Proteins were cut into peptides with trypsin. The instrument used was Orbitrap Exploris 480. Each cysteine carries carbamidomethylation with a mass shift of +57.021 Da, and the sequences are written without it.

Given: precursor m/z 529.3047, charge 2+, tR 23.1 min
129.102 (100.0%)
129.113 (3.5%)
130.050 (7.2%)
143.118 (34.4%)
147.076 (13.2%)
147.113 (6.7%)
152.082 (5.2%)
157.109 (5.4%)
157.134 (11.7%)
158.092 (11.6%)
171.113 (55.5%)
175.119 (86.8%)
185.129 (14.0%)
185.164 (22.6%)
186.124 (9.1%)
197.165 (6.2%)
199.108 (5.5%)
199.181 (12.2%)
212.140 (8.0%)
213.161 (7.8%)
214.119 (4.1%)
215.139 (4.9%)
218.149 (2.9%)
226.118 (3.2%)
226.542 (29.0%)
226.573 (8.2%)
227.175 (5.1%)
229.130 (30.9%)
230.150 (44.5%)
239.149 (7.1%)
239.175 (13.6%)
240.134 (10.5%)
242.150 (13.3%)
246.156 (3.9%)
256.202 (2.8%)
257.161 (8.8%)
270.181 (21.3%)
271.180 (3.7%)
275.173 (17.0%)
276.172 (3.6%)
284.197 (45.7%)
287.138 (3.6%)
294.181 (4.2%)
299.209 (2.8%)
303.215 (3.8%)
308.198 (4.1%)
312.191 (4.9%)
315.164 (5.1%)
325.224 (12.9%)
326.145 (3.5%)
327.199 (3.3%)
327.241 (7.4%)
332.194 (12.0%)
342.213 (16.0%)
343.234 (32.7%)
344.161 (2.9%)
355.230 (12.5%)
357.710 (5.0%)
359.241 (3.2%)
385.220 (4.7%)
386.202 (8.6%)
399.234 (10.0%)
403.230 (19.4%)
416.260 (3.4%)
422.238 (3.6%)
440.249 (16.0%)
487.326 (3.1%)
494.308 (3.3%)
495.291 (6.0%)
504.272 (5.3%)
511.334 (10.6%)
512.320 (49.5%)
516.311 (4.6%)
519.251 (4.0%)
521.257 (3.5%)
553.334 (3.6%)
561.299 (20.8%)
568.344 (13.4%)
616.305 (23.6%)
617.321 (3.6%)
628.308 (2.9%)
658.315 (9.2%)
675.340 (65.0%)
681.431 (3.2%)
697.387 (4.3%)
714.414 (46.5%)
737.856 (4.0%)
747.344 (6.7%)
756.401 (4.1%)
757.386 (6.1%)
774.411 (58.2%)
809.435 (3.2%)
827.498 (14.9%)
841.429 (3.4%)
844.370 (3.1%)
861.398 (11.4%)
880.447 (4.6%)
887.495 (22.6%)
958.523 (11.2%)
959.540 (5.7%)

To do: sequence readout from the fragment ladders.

The precursor ion at m/z 529.3047 carries charge 2+, so its neutral mass is 1056.595 Da.

y series read C-terminus first; origin at water plus a proton (19.018):
y1 147.113: +128.095 = K
y2 218.149: +71.036 = A
y3 332.194: +114.045 = N
y4 403.230: +71.036 = A
y5 504.272: +101.042 = T
y6 561.299: +57.027 = G
y7 675.340: +114.041 = N
y8 774.411: +99.071 = V
y9 887.495: +113.084 = L/I
y10 958.523: +71.028 = A
From: last y ion; to: whole peptide (MH+); difference: 99.08 = V

The b ions, taken from the N-terminus, build up from a proton (1.007):
b2 171.113: +170.106 = a mass that would fit A + V, or G + L/I
b3 284.197: +113.084 = L/I

The peptide matched here is VAIVNGTANAK; its mass is calculated as 1056.593 Da. The steps do not tell L from I, so the letters chosen there are not shown by the ladders.

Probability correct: 99%
Peak identities: y1 +K 147.113, y2 +A 218.149, y3 +N 332.194, y4 +A 403.230, y5 +T 504.272, y6 +G 561.299, y7 +N 675.340, y8 +V 774.411, y9 +I 887.495, y10 +A 958.523, b2 +VA 171.113, b3 +I 284.197, y1-H2O 129.102, y3-NH3 315.164, y4-H2O 385.220, y4-NH3 386.202, y7-NH3 658.315, y8-H2O 756.401, y8-NH3 757.386, a2 143.118, a3 256.202